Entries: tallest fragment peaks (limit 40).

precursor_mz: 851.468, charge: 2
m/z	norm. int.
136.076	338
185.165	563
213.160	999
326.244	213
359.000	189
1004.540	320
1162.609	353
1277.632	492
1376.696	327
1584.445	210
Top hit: IVIVDGTITETADQVK
Assignment confidence: very likely
Chemical formula: C74H128N18O27
Theoretical neutral mass: 1700.9196 Da
Explained intensity: 82%
Backbone bonds with an ion: 5 of 15
Protein: Probable pectate lyase A (plyA, Q2U8R6)
Location: 74-89
Protein's organism: Aspergillus oryzae
Ion assignments: 1004.54 (y9), 1162.61 (y11), 1277.63 (y12), 1376.70 (y13), 213.16 (b2), 326.24 (b3), 185.17 (a2)

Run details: Organisms in this study: Lathyrus oleraceus and Aspergillus oryzae RIB40. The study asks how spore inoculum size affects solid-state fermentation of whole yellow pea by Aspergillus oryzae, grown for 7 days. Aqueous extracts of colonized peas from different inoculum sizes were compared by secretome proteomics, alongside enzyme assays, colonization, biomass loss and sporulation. Aqueous extracts of colonized peas; SDC lysis, TCEP/CAA reduction-alkylation, Lys-C/trypsin digestion, C18 cleanup; nanoLC C18 85 min gradient, Orbitrap Exploris 480 DDA HCD, technical triplicates. Sample conditions: material: aqueous extract of colonized pea; time: 7 days; medium: whole yellow pea (solid-state fermentation). Cleaved with trypsin. Measurements were performed with Orbitrap Exploris 480 as the instrument.